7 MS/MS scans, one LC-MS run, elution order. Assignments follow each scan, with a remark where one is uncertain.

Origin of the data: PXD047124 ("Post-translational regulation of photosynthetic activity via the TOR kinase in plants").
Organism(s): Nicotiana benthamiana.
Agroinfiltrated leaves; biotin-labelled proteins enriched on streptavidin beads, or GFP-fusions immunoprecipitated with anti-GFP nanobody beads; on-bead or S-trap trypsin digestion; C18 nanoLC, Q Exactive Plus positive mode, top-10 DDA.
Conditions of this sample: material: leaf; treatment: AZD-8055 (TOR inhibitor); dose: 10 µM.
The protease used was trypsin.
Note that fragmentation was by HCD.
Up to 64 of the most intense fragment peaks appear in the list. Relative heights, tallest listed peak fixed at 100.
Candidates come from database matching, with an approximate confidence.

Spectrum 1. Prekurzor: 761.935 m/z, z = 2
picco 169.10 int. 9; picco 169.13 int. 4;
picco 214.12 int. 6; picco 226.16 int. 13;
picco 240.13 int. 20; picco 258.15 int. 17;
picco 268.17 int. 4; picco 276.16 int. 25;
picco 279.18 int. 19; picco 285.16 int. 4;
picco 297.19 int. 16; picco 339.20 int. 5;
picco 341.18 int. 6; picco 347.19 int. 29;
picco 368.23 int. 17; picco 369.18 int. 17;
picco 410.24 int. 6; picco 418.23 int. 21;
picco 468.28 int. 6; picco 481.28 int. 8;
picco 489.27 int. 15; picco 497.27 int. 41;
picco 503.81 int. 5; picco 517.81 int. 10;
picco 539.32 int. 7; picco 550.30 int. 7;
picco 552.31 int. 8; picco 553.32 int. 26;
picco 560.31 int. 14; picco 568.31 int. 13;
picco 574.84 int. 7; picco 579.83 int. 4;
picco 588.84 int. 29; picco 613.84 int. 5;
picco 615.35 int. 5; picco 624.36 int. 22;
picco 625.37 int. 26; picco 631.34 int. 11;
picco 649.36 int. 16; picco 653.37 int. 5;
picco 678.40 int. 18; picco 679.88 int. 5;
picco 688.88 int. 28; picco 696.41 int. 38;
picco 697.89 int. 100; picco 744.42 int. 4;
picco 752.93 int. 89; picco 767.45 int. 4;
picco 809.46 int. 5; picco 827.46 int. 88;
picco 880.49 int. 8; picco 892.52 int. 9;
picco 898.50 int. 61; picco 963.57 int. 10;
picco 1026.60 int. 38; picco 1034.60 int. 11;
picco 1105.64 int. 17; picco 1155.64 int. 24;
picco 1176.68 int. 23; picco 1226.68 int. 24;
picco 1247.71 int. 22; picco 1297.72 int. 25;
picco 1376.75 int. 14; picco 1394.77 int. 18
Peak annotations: none made
Peptide: no peptide assigned

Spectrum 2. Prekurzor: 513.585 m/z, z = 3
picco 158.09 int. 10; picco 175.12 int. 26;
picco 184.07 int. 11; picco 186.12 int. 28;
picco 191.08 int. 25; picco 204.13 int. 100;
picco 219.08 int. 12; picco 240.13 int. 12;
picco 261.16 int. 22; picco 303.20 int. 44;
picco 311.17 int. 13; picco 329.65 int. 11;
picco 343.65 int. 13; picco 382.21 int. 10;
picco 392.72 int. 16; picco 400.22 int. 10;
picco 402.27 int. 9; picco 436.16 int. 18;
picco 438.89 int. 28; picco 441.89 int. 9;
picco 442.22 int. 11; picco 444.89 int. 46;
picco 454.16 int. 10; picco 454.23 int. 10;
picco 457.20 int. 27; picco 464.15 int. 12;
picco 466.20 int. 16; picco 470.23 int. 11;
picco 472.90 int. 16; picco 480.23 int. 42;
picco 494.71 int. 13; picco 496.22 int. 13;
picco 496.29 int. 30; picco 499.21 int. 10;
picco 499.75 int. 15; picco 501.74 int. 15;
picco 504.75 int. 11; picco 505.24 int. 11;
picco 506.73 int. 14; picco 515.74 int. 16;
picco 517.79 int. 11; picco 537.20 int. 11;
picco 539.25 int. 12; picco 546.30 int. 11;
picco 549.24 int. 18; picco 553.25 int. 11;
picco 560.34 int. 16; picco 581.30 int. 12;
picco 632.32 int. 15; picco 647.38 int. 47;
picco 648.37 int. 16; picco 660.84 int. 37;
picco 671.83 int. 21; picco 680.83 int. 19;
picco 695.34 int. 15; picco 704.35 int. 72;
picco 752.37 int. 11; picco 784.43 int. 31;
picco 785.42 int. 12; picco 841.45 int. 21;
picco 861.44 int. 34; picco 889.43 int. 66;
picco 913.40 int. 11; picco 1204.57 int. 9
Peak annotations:
y2-H2O: 186.12
a2: 191.08
y2: 204.13
b2: 219.08
y3: 303.20
y8²⁺: 392.72
y4: 402.27
y10²⁺: 546.30
y6: 560.34
y12²⁺: 632.32
y7: 647.38
y13²⁺: 660.84
y14-H2O²⁺: 695.34
y14²⁺: 704.35
y8: 784.43
Peptide: MSGGDH[Carbamidomethyl]IHSGTVVGK
Match confidence: possible, 50%
Runners-up: MSGGDHIH[Carbamidomethyl]SGTVVGK (unlikely, 10%); MSGGD[Carbamidomethyl]HIHSGTVVGK (unlikely, 10%)
Localization is not certain.

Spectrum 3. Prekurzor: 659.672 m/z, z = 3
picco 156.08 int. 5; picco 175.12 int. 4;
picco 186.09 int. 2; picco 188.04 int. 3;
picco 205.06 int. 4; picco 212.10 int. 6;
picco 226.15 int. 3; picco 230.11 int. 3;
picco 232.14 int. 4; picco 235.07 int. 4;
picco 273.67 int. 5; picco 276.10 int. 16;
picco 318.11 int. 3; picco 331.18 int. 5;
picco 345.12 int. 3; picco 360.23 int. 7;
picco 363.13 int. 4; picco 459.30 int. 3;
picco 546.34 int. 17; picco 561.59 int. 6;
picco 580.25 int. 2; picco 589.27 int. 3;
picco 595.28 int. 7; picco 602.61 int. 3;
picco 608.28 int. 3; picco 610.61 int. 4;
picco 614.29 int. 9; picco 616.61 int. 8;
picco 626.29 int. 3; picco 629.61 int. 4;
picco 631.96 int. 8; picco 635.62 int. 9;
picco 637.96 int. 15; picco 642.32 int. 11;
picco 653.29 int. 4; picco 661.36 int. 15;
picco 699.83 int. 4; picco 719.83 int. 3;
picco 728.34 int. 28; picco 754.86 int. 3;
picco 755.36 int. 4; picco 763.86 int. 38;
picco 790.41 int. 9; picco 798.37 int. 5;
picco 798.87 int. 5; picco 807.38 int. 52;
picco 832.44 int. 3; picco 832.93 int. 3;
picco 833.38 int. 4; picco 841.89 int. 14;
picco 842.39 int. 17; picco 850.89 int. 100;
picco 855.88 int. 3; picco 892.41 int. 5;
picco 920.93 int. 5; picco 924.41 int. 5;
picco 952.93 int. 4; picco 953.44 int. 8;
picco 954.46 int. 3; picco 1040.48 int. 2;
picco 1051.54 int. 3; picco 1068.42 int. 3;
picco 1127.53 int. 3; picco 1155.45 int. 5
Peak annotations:
y1: 156.08
b2: 186.09
b8: 798.37
y15²⁺: 832.44
y9: 1051.54
Peptide: ANQGTTQPKPEQESVLLH
Match confidence: possible, 40%
Runners-up: none close

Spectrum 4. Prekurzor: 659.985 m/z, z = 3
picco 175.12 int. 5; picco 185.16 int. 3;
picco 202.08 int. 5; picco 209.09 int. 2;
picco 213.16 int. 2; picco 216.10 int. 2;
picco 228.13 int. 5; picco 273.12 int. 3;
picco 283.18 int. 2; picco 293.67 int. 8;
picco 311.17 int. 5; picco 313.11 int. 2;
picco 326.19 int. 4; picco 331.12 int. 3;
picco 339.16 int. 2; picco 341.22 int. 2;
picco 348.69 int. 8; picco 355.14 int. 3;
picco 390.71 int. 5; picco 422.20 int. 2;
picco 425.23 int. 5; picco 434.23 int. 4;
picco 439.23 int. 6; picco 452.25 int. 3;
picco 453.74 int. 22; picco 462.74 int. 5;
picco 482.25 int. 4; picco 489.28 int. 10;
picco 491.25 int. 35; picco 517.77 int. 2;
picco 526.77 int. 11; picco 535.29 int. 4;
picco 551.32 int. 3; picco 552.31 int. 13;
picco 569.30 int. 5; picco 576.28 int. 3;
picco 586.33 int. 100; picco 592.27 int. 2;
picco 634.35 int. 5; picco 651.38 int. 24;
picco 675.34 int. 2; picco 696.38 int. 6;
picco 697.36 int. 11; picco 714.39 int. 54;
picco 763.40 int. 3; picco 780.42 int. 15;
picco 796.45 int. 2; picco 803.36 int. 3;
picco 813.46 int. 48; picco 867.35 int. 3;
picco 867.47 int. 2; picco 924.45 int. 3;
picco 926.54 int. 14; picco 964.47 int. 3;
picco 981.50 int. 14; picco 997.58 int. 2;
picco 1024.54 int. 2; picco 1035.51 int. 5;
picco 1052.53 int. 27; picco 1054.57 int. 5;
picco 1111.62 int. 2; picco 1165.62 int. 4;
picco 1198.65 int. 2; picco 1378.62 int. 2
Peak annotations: none made
Peptide: unknown

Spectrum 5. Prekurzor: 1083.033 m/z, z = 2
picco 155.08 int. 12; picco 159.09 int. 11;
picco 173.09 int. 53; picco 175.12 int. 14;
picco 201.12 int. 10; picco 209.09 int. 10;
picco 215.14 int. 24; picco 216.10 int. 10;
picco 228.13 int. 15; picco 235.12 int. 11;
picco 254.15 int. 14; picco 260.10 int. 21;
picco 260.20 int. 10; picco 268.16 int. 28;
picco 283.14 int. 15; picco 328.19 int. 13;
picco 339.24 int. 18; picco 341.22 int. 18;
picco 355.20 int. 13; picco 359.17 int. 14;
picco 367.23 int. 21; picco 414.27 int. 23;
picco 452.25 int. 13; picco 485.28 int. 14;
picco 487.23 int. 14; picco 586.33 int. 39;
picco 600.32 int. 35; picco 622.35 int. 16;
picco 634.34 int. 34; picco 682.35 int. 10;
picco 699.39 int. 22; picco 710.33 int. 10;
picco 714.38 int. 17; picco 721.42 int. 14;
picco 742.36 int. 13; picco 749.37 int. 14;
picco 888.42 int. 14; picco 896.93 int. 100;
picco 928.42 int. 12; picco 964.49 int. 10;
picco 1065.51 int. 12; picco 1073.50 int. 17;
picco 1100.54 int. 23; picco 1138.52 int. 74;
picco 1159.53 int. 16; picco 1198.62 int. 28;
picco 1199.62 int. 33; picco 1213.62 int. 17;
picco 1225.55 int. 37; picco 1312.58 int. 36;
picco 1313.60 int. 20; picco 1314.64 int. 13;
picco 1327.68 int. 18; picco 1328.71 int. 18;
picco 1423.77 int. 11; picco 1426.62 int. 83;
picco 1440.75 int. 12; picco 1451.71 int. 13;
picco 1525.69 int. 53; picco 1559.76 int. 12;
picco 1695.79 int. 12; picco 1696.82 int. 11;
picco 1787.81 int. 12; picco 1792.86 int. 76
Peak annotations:
int(PG): 155.08
W immonium: 159.09
b2: 215.14
b3-H2O: 254.15
y2: 260.20
int(PGL): 268.16
b4-H2O: 355.20
int(PGLV): 367.23
b5-H2O: 452.25
b7-H2O: 622.35
y5: 634.34
b8-H2O: 721.42
y6: 749.37
y16-NH3²⁺: 888.42
y16²⁺: 896.93
y9: 1138.52
y10: 1225.55
y11: 1312.58
y12: 1426.62
y13: 1525.69
y15: 1695.79
y16: 1792.86
Peptide: LTGTPGLVNSSPYEDGWMIK
Match confidence: likely, 75%
Runners-up: none close

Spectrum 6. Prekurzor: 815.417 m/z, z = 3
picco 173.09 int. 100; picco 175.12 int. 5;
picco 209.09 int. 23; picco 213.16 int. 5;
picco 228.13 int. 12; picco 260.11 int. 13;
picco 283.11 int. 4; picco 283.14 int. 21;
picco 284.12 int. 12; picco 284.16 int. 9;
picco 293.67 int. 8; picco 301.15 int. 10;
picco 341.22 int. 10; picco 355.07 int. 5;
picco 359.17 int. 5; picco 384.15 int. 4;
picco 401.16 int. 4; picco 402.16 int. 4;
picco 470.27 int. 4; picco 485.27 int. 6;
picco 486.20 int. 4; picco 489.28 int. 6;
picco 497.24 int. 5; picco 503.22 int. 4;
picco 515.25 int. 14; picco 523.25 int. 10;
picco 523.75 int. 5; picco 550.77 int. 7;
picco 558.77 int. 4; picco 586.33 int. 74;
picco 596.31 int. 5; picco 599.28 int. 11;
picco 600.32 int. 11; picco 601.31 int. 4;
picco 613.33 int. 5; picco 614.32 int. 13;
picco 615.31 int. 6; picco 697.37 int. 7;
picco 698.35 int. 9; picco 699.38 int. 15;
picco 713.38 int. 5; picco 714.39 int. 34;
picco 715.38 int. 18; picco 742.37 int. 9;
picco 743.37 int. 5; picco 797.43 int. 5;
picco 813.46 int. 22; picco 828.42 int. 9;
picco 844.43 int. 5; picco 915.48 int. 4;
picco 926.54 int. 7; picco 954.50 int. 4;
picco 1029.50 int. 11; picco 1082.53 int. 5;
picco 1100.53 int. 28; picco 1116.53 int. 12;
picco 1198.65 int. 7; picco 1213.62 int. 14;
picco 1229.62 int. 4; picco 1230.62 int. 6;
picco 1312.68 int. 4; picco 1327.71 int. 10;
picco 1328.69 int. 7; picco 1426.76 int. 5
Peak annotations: none made
Peptide: no peptide assigned

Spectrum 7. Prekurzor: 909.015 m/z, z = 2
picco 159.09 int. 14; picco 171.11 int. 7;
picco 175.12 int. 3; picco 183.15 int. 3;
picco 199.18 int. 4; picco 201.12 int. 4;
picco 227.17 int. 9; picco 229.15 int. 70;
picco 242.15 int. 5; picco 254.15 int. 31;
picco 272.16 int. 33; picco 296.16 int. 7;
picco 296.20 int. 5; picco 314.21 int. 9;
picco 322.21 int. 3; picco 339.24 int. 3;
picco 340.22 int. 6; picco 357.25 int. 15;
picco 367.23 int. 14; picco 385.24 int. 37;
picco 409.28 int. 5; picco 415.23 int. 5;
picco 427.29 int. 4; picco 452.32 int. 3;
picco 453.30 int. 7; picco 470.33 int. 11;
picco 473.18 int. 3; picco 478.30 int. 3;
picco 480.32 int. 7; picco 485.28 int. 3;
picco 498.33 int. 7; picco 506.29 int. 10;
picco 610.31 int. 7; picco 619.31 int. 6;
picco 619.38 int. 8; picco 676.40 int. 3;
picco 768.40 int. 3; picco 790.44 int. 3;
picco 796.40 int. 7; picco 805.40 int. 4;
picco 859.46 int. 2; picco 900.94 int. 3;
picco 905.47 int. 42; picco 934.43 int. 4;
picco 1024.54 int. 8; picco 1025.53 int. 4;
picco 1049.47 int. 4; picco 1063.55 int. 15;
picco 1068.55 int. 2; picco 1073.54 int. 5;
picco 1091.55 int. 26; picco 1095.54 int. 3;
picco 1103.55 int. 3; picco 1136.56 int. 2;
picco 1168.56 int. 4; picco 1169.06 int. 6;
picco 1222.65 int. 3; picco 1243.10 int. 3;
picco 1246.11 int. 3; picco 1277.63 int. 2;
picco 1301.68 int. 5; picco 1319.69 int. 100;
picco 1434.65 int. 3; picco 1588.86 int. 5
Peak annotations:
W immonium: 159.09
int(LG): 171.11
int(LL-CO): 199.18
int(SL): 201.12
int(LL): 227.17
y2: 229.15
b3-H2O: 254.15
b3: 272.16
int(PPT): 296.16
int(SLL-H2O): 296.20
int(SLL): 314.21
a4: 357.25
b4-H2O: 367.23
b4: 385.24
y3: 415.23
int(SLLL): 427.29
a5: 470.33
b5-H2O: 480.32
b5: 498.33
int(PPTPI): 506.29
y8-H2O: 796.40
y10: 1024.54
y12: 1222.65
y13-H2O: 1301.68
y13: 1319.69
b16: 1588.86
Peptide: ASLLLPPTPILGGGDWPL
Match confidence: probable, 90%
Runners-up: none close
Molecular formula: C87H137N19O23
Termini: one end was not made by the enzyme